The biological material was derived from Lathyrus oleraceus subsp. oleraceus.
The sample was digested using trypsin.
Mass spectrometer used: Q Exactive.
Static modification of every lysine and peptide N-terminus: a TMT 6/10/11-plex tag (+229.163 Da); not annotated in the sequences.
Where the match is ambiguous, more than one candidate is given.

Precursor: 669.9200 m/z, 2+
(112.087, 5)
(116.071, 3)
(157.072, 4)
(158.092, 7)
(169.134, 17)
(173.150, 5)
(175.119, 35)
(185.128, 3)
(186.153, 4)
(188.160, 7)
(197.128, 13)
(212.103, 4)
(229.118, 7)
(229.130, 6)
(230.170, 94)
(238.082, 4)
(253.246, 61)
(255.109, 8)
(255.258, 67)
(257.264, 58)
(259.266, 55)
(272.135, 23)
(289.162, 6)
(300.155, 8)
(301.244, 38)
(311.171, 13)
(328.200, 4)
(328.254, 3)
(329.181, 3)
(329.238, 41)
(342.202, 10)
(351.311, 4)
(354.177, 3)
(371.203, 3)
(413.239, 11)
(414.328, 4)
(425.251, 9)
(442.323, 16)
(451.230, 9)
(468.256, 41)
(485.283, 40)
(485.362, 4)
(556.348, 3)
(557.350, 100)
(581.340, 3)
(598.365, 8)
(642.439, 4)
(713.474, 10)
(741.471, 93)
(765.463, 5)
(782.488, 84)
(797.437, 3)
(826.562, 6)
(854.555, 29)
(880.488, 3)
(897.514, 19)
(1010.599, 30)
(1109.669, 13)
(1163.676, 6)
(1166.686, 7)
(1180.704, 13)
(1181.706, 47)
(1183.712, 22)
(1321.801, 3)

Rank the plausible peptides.
VLDLAIPVNR 0.99

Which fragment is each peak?
112.087 -> imm(R-NH3), 158.092 -> y1-NH3, 169.134 -> internal-PV-CO, 175.119 -> y1, 185.128 -> internal-LA, 197.128 -> internal-PV, 229.118 -> internal-LD, 230.170 -> whole tag, 272.135 -> y2-NH3, 289.162 -> y2, 300.155 -> internal-DLA, 301.244 -> a1, 311.171 -> internal-PVN, 329.238 -> b1, 342.202 -> internal-LDL, 371.203 -> y3-NH3, 413.239 -> internal-LDLA, 414.328 -> a2, 442.323 -> b2, 468.256 -> y4-NH3, 485.283 -> y4, 557.350 -> b3, 581.340 -> y5-NH3, 598.365 -> y5, 713.474 -> a5, 741.471 -> b5, 765.463 -> y7-NH3, 782.488 -> y7, 826.562 -> a6, 854.555 -> b6, 880.488 -> y8-NH3, 897.514 -> y8, 1010.599 -> y9

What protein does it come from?
Vicilin (P13918, Pisum sativum), residues 146 to 155; the same sequence is also encoded elsewhere (other genes: 9).